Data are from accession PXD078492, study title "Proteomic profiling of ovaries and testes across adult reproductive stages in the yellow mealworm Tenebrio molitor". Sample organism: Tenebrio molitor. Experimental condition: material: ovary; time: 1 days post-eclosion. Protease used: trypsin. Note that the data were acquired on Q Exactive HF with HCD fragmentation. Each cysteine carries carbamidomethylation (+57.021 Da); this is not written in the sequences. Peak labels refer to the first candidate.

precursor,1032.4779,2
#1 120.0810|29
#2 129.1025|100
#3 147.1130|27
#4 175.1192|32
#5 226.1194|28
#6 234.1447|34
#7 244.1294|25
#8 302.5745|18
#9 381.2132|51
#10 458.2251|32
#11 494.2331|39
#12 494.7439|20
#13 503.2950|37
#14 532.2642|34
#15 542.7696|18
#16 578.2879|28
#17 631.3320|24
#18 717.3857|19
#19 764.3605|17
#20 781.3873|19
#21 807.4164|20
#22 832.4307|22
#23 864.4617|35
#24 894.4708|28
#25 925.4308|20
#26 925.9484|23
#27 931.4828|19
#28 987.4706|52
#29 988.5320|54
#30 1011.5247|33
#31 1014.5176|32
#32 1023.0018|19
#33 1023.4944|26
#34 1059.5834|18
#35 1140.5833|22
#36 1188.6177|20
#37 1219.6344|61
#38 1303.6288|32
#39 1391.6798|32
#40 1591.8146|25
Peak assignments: y1 +K (147.1130) | y2 +S (234.1447) | y3 +F (381.2132) | y8 (864.4617) | y9 +F (1011.5247) | y11 +YE (1303.6288) | y16^2 (925.4308) | b4 (458.2251) | y1-H2O (129.1025) | F immonium (120.0810)
Top candidate: VDKDSSEYEFGQNALFSK - high
Mods: none
Calculated monoisotopic mass: 2062.9484 Da
Error: -3.4 ppm
Matched intensity: 32%
From protein: CREG-like beta-barrel domain-containing protein (GEV33_013651, A0A8J6H6S5)
Position in protein: 140-157
Observed mass: 2062.941 Da